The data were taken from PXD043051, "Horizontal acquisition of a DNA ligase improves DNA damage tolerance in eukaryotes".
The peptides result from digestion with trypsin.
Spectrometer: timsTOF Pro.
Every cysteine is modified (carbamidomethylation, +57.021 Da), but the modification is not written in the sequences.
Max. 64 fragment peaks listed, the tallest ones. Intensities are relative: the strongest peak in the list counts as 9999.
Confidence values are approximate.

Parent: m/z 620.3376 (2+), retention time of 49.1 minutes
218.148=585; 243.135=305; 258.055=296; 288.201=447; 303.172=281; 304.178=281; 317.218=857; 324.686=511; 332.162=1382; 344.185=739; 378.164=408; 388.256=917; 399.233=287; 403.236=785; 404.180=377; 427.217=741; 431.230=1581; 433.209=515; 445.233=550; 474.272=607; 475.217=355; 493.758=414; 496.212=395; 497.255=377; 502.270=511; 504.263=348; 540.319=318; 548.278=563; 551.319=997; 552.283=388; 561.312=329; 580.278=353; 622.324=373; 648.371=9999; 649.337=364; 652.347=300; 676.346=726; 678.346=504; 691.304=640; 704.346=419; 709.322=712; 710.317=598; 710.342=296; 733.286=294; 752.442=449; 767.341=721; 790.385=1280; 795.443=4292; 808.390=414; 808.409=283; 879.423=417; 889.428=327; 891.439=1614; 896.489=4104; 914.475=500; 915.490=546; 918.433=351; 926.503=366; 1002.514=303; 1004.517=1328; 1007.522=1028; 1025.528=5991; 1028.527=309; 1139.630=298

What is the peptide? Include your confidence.
TIETFPYAVAK [99%]

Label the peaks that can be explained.
ion	m/z
y2	218.15
y3	317.22
y4	388.26
y5	551.32
y6	648.37
y6++	324.69
y7	795.44
y8	896.49
y9	1025.53
b3	344.19
b4	445.23
y9-H2O	1007.52
y9-H2O++	504.26
b4-H2O	427.22
b9-H2O	1004.52
int IE	243.14
int PYA	332.16
int ETF	378.16
int PYAV	431.23
int ETFP	475.22
int PYAVA	502.27

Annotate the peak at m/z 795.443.
Identity of m/z 795.443: y7 - the last 7 residues (FPYAVAK), charge 1+.

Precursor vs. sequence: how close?
theoretical_mz=620.3346; error=+4.8 ppm.

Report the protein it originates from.
DUF4211 domain-containing protein (EDS130_LOCUS35228, A0A815Z375, Adineta ricciae), residues 705 to 715; it is shared, with other genes numbering 1.

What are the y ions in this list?
y2, y3, y4, y5, y6, y7, y8 and y9.